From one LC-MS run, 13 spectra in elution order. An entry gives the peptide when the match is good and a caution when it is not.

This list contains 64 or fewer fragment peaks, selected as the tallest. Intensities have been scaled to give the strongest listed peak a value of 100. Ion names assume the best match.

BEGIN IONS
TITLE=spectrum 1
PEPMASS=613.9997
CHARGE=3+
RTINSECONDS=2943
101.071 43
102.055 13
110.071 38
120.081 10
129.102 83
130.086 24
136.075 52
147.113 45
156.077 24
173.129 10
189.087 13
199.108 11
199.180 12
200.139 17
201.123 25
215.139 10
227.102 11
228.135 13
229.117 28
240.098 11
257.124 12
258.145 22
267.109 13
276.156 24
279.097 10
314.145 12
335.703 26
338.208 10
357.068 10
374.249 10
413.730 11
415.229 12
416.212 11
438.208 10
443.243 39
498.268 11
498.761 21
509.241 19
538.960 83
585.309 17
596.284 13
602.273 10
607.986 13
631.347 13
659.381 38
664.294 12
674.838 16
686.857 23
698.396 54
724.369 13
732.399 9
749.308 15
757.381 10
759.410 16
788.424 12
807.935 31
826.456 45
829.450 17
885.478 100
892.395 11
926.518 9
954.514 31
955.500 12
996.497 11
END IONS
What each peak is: y1 147.11 | y3 374.25 | y6 659.38 | y7 788.42 | y8 885.48 | y8++ 443.24 | b2 228.14 | b5 585.31 | b6 698.40 | b7 826.46 | b7++ 413.73 | b8 954.51 | y1-H2O 129.10 | y1-NH3 130.09 | y2-NH3 201.12 | y9-NH3 996.50 | y9-H2O++ 498.27 | y9-NH3++ 498.76 | b13-H2O++ 724.37 | a2 200.14 | a8 926.52 | precursor-NH3+++ 607.99 | immonium Q 101.07 | immonium E 102.06
Best hit: NIRNSLQQPEGIDRAK via the M+1 peak
P(correct): 0.99
Modified residues: none | Calculated monoisotopic mass: 1837.9759 Da | Intensity explained: 49% | From protein: Dual specificity calcium/calmodulin-dependent 3',5'-cyclic nucleotide phosphodiesterase 1A (PDE1A, P54750) | Stretches of unproven order: N1-I2, R3-S5, G11-D13, R14-A15

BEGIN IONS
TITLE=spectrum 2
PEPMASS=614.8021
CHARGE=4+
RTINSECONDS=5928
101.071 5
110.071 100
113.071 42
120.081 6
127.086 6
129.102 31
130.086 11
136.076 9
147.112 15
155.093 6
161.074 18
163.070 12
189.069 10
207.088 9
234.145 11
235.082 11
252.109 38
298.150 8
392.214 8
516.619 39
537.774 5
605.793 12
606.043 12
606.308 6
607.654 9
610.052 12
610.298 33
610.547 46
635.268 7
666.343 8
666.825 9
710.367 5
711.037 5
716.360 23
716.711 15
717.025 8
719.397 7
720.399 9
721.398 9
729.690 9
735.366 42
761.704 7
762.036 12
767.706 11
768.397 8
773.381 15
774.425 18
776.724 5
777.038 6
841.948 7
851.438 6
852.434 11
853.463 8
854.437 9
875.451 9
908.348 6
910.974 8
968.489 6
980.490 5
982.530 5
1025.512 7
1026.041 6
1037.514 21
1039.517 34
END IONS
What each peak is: y1 147.11 | y2 234.15 | y14++ 774.43 | y14+++ 516.62 | y16++ 875.45 | y17++ 910.97 | y17+++ 607.65 | y18++ 968.49 | y19++ 1025.51 | y20+++ 716.36 | y21+++ 735.37 | y22+++ 773.38 | b2 252.11 | b9 908.35 | y1-H2O 129.10 | y1-NH3 130.09 | b2-NH3 235.08 | precursor-H2O++++ 610.05 | precursor-NH3++++ 610.30 | immonium H 110.07 | immonium F 120.08 | precursor-NH3++++ M+1 610.55
Best hit: HNGPNDASDGTVRLRGLPFGC[Carbamidomethyl]SK via the M+1 peak
P(correct): 0.90
Modified residues: carbamidomethylation on C21 | Calculated monoisotopic mass: 2454.1822 Da | Intensity explained: 54% | From protein: Heterogeneous nuclear ribonucleoprotein H3 (HNRNPH3, P31942) | Stretches of unproven order: S8-D9, G10-C21

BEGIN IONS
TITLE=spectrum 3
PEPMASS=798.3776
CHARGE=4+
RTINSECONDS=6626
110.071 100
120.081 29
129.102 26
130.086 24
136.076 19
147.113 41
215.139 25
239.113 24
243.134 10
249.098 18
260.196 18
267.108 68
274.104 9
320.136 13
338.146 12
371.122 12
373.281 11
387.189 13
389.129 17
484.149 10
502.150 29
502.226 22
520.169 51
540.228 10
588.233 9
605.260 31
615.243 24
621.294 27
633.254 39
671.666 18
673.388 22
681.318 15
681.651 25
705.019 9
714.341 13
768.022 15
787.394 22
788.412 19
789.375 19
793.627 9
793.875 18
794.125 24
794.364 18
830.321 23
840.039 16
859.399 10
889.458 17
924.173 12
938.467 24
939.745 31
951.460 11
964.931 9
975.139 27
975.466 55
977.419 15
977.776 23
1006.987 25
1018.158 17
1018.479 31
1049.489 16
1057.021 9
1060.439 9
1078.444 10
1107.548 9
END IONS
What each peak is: y1 147.11 | y2 260.20 | y3 373.28 | y6 673.39 | y7 788.41 | y8 889.46 | y9 1049.49 | y16++ 938.47 | y17++ 1006.99 | y17+++ 671.67 | y20+++ 787.39 | y24+++ 951.46 | y25+++ 975.14 | y26+++ 1018.16 | b2 267.11 | b3 338.15 | b7 830.32 | b9 1078.44 | b17+++ 681.32 | b18+++ 714.34 | b24+++ 939.75 | y1-H2O 129.10 | y1-NH3 130.09 | b2-H2O 249.10 | b3-H2O 320.14 | b9-H2O 1060.44 | a2 239.11 | precursor-H2O++++ 793.63 | precursor-NH3++++ 793.88 | internal-TN[Deamidated]G 274.10 | immonium H 110.07 | immonium F 120.08 | b17+++ M+1 681.65 | precursor-NH3++++ M+1 794.13 | y25+++ M+1 975.47
Best hit: HEAFETDFTVHKDRVNDVC[Carbamidomethyl]TN[Deamidated]GQDLIK via the M+1 peak
P(correct): 0.90
Modified residues: carbamidomethylation on C19 and deamidation on N21 | Calculated monoisotopic mass: 3188.4833 Da | Intensity explained: 61% | From protein: Spectrin alpha chain, non-erythrocytic 1 (SPTAN1, Q13813) | Stretches of unproven order: F4-D7, F8-T9, K12-D17, G22-D24

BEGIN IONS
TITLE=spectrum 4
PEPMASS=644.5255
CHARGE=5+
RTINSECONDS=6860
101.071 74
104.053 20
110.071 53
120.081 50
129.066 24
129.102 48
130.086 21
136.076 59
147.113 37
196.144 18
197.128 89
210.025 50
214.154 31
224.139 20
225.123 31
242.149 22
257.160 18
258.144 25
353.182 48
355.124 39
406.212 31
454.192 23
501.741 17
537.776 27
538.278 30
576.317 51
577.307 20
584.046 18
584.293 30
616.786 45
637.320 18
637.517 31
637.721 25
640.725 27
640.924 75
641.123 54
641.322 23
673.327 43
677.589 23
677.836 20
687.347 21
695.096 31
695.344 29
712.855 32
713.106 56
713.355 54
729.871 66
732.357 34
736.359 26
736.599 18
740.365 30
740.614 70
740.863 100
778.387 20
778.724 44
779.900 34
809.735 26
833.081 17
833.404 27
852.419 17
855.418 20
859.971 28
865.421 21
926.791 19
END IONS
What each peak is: y1 147.11 | y3 406.21 | y5 576.32 | y19+++ 809.74 | y20+++ 855.42 | b2 242.15 | y1-H2O 129.10 | y1-NH3 130.09 | y2-H2O 257.16 | y2-NH3 258.14 | y6-NH3 687.35 | y11-NH3++ 641.32 | b2-H2O 224.14 | b2-NH3 225.12 | b3-NH3 353.18 | b13-H2O++ 740.86 | a1 101.07 | a2 214.15 | precursor-H2O^5 640.73 | precursor-NH3^5 640.92 | immonium M 104.05 | immonium H 110.07 | immonium F 120.08 | immonium Y 136.08 | precursor-NH3^5 M+1 641.12
Best hit: QLQAAAAHWQQHQQHRVGFQYQGIMQK via the M+1 peak
P(correct): 0.60

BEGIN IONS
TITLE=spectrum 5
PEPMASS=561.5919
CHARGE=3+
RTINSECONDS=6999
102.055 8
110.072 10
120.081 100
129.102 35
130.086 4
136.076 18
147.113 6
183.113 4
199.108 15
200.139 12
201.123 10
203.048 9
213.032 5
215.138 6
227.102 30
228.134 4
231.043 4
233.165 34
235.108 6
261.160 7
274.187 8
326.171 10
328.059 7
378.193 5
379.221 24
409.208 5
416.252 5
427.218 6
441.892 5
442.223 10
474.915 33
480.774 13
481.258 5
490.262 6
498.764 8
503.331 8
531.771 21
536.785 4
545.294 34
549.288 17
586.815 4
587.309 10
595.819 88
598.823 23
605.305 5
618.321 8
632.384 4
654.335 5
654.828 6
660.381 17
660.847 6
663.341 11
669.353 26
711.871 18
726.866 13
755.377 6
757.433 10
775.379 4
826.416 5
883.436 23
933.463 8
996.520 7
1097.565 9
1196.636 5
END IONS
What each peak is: y1 147.11 | y6++ 416.25 | y7++ 480.77 | y8++ 545.29 | y9++ 595.82 | y10++ 669.35 | y11++ 726.87 | b2 231.04 | y1-H2O 129.10 | y1-NH3 130.09 | y8-NH3++ 536.79 | y9-H2O++ 586.82 | y9-NH3++ 587.31 | b2-H2O 213.03 | b3-H2O 328.06 | a2 203.05 | immonium E 102.06 | immonium F 120.08
Best hit: C[Pyro-carbamidomethyl]SDFTEEIC[Carbamidomethyl]RRVK
P(correct): 0.75

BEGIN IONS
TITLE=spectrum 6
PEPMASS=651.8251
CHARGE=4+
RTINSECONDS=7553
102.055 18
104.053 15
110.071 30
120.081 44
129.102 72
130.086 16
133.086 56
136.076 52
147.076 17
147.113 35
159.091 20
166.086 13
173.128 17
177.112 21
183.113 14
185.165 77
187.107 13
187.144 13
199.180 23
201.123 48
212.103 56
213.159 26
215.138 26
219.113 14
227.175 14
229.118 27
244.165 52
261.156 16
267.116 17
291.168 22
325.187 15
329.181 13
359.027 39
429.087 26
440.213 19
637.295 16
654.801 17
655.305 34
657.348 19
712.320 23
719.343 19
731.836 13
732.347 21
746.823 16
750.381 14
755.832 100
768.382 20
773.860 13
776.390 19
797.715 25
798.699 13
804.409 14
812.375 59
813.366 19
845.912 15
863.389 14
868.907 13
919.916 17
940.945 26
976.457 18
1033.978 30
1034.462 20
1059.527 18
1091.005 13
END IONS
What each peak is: y1 147.11 | y3 291.17 | y12++ 654.80 | y13++ 712.32 | y14++ 755.83 | y15++ 812.38 | y16++ 868.91 | y18++ 940.95 | y19++ 976.46 | y20++ 1033.98 | y23+++ 797.72 | b2 213.16 | y1-H2O 129.10 | y1-NH3 130.09 | y2-NH3 187.11 | y14-H2O++ 746.82 | a2 185.17 | internal-PNI 325.19 | internal-AGSI 329.18 | internal-PNID 440.21 | immonium E 102.06 | y12++ M+1 655.31
Best hit: IVPNIDAGSIISDTERSDDGKESGK via the M+1 peak
P(correct): 0.90
Modified residues: none | Calculated monoisotopic mass: 2602.2722 Da | Intensity explained: 42% | From protein: Neurobeachin (NBEA, Q8NFP9) | Stretches of unproven order: I1-V2, P3-I5, G8-S9, T14-E22, S23-G24

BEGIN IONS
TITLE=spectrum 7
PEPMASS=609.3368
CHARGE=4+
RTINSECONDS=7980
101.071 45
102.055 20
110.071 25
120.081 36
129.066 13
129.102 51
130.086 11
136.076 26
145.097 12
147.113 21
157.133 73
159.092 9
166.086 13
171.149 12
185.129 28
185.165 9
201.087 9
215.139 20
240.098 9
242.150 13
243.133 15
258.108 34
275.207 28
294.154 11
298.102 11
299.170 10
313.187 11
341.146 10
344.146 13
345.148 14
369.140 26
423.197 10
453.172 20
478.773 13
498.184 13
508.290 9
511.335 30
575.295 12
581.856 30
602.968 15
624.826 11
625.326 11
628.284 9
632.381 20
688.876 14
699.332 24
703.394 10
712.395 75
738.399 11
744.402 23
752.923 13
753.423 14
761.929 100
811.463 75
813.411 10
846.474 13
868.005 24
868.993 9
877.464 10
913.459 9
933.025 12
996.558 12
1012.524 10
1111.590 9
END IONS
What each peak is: y1 147.11 | y2 275.21 | y4 511.34 | y10++ 581.86 | y11++ 632.38 | y12++ 712.40 | y13++ 761.93 | y13+++ 508.29 | y14++ 811.46 | y15++ 868.01 | y18++ 996.56 | b2 185.13 | b3 313.19 | b7 699.33 | y1-H2O 129.10 | y1-NH3 130.09 | y12-H2O++ 703.39 | y13-H2O++ 752.92 | y13-NH3++ 753.42 | a2 157.13 | internal-GA 129.07 | internal-AE 201.09 | internal-EI-CO 215.14 | internal-QE-H2O 240.10 | internal-LQ 242.15 | internal-EI 243.13 | internal-QE 258.11 | immonium Q 101.07 | immonium E 102.06 | immonium H 110.07
Best hit: ALQEGAEIVVC[Carbamidomethyl]TPGRLIDHVKK via the M+1 peak
P(correct): 0.99
Modified residues: carbamidomethylation on C11 | Calculated monoisotopic mass: 2432.3210 Da | Intensity explained: 65% | From protein: ATP-dependent RNA helicase DDX42 (DDX42, Q86XP3) | Stretches of unproven order: A1-L2, G5-E7, P13-D18, H19-V20

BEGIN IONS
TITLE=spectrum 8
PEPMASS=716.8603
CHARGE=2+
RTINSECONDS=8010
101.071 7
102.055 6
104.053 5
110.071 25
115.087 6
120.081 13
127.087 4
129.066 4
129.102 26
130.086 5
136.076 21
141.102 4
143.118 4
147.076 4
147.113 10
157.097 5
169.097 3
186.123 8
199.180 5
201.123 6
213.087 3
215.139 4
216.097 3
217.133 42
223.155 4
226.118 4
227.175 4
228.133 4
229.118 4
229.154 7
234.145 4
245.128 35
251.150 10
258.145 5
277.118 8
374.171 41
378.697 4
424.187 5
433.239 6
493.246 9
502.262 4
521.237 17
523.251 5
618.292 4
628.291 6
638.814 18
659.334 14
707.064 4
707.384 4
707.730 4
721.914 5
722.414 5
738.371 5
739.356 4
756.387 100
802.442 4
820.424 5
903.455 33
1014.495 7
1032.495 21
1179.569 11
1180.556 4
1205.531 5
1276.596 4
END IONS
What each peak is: y1 147.11 | y2 234.15 | y4 433.24 | y6 659.33 | y7 756.39 | y7++ 378.70 | y8 903.46 | y9 1032.50 | y10 1179.57 | y11++ 638.81 | b2 157.10 | y1-NH3 130.09 | y7-H2O 738.37 | y7-NH3 739.36 | y9-H2O 1014.50 | a2 129.10 | internal-QS 216.10 | internal-PF-CO 217.13 | internal-PF 245.13 | internal-FE 277.12 | internal-PFE 374.17 | internal-FEF 424.19 | internal-PFEF 521.24 | internal-PPEAQ 523.25 | internal-PFEFP 618.29 | immonium Q 101.07 | immonium E 102.06 | immonium F 120.08
Best hit: GVPFEFPPEAQSK
P(correct): 0.99
Modified residues: none | Calculated monoisotopic mass: 1431.7034 Da | Error: +1.8 ppm | Intensity explained: 69% | From protein: Pyruvate dehydrogenase E1 component subunit beta, mitochondrial (PDHB, P11177) | Cleavage: one end was not made by the enzyme | Stretches of unproven order: G1-V2, P8-E9, A10-Q11

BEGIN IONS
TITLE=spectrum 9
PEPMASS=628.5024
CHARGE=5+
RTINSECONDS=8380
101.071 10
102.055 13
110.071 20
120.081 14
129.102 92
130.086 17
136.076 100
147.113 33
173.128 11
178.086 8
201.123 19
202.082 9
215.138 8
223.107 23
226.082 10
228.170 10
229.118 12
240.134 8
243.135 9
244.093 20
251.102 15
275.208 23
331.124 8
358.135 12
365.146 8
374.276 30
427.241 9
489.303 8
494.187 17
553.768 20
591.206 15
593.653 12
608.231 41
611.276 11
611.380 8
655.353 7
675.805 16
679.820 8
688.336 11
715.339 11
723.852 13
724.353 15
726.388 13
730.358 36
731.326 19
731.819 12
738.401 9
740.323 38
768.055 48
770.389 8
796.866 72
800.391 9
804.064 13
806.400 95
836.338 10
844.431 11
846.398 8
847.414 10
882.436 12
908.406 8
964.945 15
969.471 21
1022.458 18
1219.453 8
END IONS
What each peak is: y1 147.11 | y2 275.21 | y3 374.28 | y4 489.30 | y7 806.40 | y8 969.47 | y9++ 553.77 | y10++ 611.28 | y11++ 675.81 | y12++ 740.32 | y13++ 796.87 | y14++ 846.40 | y19+++ 730.36 | y20+++ 768.06 | b2 251.10 | b3 365.15 | b4 494.19 | b5 608.23 | b7 836.34 | b12++ 688.34 | b13++ 723.85 | y1-H2O 129.10 | y1-NH3 130.09 | b5-NH3 591.21 | b12-NH3++ 679.82 | b13-NH3++ 715.34 | a2 223.11 | internal-LD-CO 201.12 | internal-SN 202.08 | internal-LE-CO 215.14 | internal-NE-H2O 226.08 | internal-VK 228.17 | internal-LD 229.12 | internal-LE 243.14 | internal-NE 244.09 | internal-SNE 331.12 | internal-NEN 358.14 | internal-ARAQ 427.24 | immonium Q 101.07 | immonium E 102.06 | immonium H 110.07 | immonium Y 136.08 | b13++ M+1 724.35
Best hit: YSNENLDLARAQAVLEEDHYGMEDVKK via the M+1 peak
P(correct): 0.99
Modified residues: none | Calculated monoisotopic mass: 3136.4771 Da | Intensity explained: 82% | From protein: Lon protease homolog, mitochondrial (LONP1, P36776) | Stretches of unproven order: Y1-S2, L6-D7, A9-Q12, G21-E23

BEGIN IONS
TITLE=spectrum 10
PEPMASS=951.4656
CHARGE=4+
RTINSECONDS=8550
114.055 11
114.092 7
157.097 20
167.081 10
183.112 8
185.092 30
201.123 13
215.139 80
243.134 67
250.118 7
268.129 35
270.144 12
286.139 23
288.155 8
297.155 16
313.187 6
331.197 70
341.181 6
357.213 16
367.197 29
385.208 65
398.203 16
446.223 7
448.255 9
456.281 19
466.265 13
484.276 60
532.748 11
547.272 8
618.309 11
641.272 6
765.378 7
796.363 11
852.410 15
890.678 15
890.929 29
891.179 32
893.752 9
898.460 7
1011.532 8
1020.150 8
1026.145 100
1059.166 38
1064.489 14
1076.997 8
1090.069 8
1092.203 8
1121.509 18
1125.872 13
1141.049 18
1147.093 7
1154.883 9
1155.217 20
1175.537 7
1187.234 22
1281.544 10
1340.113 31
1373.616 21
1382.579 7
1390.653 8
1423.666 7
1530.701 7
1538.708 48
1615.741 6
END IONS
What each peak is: y3 331.20 | y4 446.22 | y5 547.27 | y6 618.31 | y7 765.38 | y8 852.41 | y10 1064.49 | y10++ 532.75 | y11 1121.51 | y12 1281.54 | y12++ 641.27 | y13 1382.58 | y19++ 1077.00 | y20++ 1141.05 | y23++ 1340.11 | y23+++ 893.75 | y24++ 1390.65 | y27++ 1538.71 | y27+++ 1026.15 | y28+++ 1059.17 | y29+++ 1092.20 | y30+++ 1125.87 | y31+++ 1154.88 | y32+++ 1187.23 | y32++++ 890.68 | b2 243.13 | b19++ 1090.07 | y3-H2O 313.19 | y3-H2O++ 157.10 | a2 215.14 | internal-PS-H2O 167.08 | internal-TV-H2O 183.11 | internal-PS 185.09 | internal-TV 201.12 | internal-PST-H2O 268.13 | internal-STV-H2O 270.14 | internal-PST 286.14 | internal-STV 288.16 | internal-PAQ 297.16 | internal-DKP 341.18 | internal-PSTV 385.21 | internal-PAQT 398.20 | internal-PSTVV 484.28 | y32++++ M+1 890.93 | y32++++ M+2 891.18 | y31+++ M+1 1155.22
Best hit: IEPSTVVPAQTPWDKPREFQITC[Carbamidomethyl]GPDSFATDPSK via the M+1 peak
P(correct): 0.99
Modified residues: carbamidomethylation on C23 | Calculated monoisotopic mass: 3800.8356 Da | Intensity explained: 84% | From protein: Presequence protease, mitochondrial (PITRM1, Q5JRX3) | Stretches of unproven order: I1-E2, P8-Q10, P12-D14, P16-F19, Q20-I21, P25-D26, P32-K34

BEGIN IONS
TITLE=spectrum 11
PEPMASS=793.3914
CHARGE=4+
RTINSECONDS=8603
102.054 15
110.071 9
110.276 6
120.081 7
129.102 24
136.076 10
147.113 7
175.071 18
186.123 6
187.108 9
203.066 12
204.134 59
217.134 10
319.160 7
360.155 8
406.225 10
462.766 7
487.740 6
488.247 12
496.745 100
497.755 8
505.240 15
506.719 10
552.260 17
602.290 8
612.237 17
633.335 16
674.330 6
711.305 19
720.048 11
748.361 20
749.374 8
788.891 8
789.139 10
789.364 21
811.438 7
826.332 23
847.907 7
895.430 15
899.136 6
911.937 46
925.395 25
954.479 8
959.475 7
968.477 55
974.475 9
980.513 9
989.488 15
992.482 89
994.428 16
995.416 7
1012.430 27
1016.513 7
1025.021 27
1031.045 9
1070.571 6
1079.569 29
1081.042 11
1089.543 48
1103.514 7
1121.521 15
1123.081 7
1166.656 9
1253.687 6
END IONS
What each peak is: y1 147.11 | y2 204.13 | y3 319.16 | y4 505.24 | y5 633.34 | y6 748.36 | y7 895.43 | y8 992.48 | y8++ 496.75 | y9 1121.52 | y16++ 980.51 | y17++ 1031.05 | y18++ 1079.57 | y18+++ 720.05 | y19++ 1123.08 | y23+++ 899.14 | b2 203.07 | b6 612.24 | b7 711.31 | b8 826.33 | b9 925.40 | b10 1012.43 | b10++ 506.72 | b16++ 847.91 | b17++ 911.94 | b18++ 968.48 | b19++ 1025.02 | b20++ 1089.54 | b26+++ 989.49 | y1-H2O 129.10 | y2-H2O 186.12 | y2-NH3 187.11 | y8-H2O 974.48 | y8-H2O++ 487.74 | y9-H2O 1103.51 | y9-H2O++ 552.26 | y18-H2O++ 1070.57 | b10-H2O 994.43 | b18-H2O++ 959.48 | b19-NH3++ 1016.51 | a2 175.07 | precursor-NH3++++ 788.89 | internal-PFD 360.16 | internal-PFDK 488.25 | internal-PFDKW 674.33 | immonium E 102.05 | immonium H 110.07 | immonium F 120.08 | precursor-NH3++++ M+1 789.14
Best hit: DSSGQHVDVSPTSQRLQLLEPFDKWDGK via the M+1 peak
P(correct): 0.99
Modified residues: none | Calculated monoisotopic mass: 3168.5476 Da | Intensity explained: 87% | From protein: Aconitate hydratase, mitochondrial (ACO2, Q99798) | Stretches of unproven order: D1-S2, S3-Q5, S13-L16

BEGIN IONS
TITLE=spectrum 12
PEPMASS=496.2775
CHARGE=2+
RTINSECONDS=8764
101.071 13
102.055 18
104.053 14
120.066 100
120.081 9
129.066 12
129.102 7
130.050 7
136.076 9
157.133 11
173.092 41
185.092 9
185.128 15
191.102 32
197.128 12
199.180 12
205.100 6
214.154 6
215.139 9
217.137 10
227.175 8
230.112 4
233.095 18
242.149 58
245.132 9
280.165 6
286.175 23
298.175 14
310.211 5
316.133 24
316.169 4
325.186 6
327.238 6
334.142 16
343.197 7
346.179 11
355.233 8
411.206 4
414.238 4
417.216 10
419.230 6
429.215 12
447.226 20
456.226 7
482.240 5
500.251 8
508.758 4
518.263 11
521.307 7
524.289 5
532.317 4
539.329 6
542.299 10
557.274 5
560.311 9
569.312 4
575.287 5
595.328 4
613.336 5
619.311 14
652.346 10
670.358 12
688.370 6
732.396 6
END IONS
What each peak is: y1 120.07 | y2 191.10 | b2 129.07 | b3 242.15 | b4 355.23 | b7 688.37 | y1-H2O 102.06 | y2-H2O 173.09 | y3-H2O 286.18 | y4-H2O 417.22 | y5-H2O 518.26 | y6-H2O 619.31 | y7-H2O 732.40 | b7-H2O 670.36 | a2 101.07 | a3 214.15 | a4 327.24 | internal-AI-CO 157.13 | internal-AI 185.13 | internal-LT-H2O 197.13 | internal-IL-CO 199.18 | internal-TM-CO 205.10 | internal-LT 215.14 | internal-ML-CO 217.14 | internal-IL 227.18 | internal-TM 233.10 | internal-ML 245.13 | internal-TTM-H2O 316.13 | internal-MLA 316.17 | internal-TTM 334.14 | internal-TML 346.18 | internal-LTTM 447.23 | immonium M 104.05
Best hit: GAILTTMLAT
P(correct): 0.99
Modified residues: none | Calculated monoisotopic mass: 990.5420 Da | Error: -1.5 ppm | Intensity explained: 73% | Cleavage: one end was not made by the enzyme | Stretches of unproven order: G1-A2, T5-M7

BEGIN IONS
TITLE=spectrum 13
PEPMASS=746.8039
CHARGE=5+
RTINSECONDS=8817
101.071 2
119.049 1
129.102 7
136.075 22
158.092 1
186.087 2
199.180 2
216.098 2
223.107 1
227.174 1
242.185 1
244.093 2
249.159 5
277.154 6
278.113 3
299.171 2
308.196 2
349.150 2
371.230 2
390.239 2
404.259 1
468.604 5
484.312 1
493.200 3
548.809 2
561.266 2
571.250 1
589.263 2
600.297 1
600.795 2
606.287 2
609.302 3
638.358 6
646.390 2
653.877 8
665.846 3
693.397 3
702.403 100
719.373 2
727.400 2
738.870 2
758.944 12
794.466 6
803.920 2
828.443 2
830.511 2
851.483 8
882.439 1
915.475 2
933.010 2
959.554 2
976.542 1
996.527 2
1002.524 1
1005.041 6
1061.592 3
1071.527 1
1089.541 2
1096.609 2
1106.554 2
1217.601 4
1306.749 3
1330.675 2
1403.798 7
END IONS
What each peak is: y3 404.26 | y5 646.39 | y7 830.51 | y8 959.55 | y9 1096.61 | y9++ 548.81 | y11 1306.75 | y11++ 653.88 | y12 1403.80 | y12++ 702.40 | y12+++ 468.60 | y13++ 758.94 | y14++ 794.47 | y15++ 851.48 | y16++ 933.01 | y17++ 976.54 | y18++ 1005.04 | y19++ 1061.59 | b2 242.19 | b3 371.23 | b4 484.31 | b6 727.40 | b7 828.44 | b8 915.48 | b10 1089.54 | b11 1217.60 | b11++ 609.30 | b12 1330.68 | b12++ 665.85 | b14++ 803.92 | b20++ 1106.55 | y1-H2O 129.10 | y12-H2O++ 693.40 | y18-NH3++ 996.53 | b10-H2O 1071.53 | b11-H2O++ 600.30 | b11-NH3++ 600.80 | b13-NH3++ 738.87 | internal-NA-CO 158.09 | internal-NA 186.09 | internal-LL-CO 199.18 | internal-SQ 216.10 | internal-LL 227.17 | internal-NE 244.09 | internal-LY-CO 249.16 | internal-LY 277.15 | internal-YN 278.11 | internal-NAL 299.17 | internal-LPP 308.20 | internal-YNA 349.15 | internal-LYL 390.24 | immonium Q 101.07 | immonium Y 136.08
Best hit: IKEINETSSSQLYLLGSYNALPPLHEALLERTK via the M+2 peak
P(correct): 0.99
Modified residues: none | Calculated monoisotopic mass: 3726.9832 Da | Intensity explained: 92% | From protein: Threonine synthase-like 1 (THNSL1, Q8IYQ7) | Stretches of unproven order: I1-K2, N5-E6, Y13-L14, P23-L24, A27-L28, L29-E30, R31-K33

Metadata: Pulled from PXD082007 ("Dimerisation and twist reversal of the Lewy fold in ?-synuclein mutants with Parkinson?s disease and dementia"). Organism of origin: Homo sapiens. The sample: material: brain; extract: sarkosyl-insoluble fraction; method: label-free LC-MS/MS, Q Exactive Plus. Proteins were proteolysed with trypsin. Fragmentation was carried out by HCD.